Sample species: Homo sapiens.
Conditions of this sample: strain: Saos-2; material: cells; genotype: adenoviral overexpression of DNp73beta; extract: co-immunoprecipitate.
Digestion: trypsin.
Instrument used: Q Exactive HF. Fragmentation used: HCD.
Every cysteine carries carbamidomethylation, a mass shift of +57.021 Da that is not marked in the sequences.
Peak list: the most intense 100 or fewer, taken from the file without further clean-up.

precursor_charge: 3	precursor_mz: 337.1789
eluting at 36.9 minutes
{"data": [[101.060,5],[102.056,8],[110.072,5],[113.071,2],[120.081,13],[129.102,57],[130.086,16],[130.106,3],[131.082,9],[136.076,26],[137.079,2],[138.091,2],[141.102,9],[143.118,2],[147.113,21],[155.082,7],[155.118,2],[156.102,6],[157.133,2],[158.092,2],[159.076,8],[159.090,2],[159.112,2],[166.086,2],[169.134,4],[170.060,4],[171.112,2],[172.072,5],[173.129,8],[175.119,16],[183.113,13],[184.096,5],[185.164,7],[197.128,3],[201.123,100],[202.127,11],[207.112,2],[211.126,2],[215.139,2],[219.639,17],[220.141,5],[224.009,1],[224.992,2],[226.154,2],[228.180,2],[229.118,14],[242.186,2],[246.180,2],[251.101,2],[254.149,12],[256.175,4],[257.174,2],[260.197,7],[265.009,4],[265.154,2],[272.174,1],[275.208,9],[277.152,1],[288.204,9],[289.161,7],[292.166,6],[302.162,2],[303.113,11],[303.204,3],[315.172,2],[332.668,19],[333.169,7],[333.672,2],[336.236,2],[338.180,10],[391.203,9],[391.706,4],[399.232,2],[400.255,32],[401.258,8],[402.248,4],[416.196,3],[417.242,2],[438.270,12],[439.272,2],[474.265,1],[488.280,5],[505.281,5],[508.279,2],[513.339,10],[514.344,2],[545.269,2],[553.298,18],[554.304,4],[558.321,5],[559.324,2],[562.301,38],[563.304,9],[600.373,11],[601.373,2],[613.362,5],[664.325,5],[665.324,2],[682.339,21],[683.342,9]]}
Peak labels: 147.113 y1, 275.208 y2, 438.270 y3, 219.639 y3²⁺, 553.298 y4, 277.152 y4²⁺, 682.339 y5, 391.203 y6²⁺, 229.118 b2, 129.102 y1-H2O, 130.086 y1-NH3, 211.126 y3-NH3²⁺, 664.325 y5-H2O, 332.668 y5-H2O²⁺, 201.123 a2, 102.056 imm(E), 136.076 imm(Y), 130.106 y1-H2O M+1, 137.079 imm(Y) M+1, 202.127 a2 M+1, 220.141 y3²⁺ M+1, 333.169 y5-H2O²⁺ M+1, 333.672 y5-H2O²⁺ M+2, 391.706 y6²⁺ M+1, 439.272 y3 M+1, 554.304 y4 M+1, 665.324 y5-H2O M+1, 683.342 y5 M+1
Match: DLVEDYKK
Chance of being right: 0.50
Other possibilities: EVVEDYKK (0.50)
Neutral mass: 1008.515 Da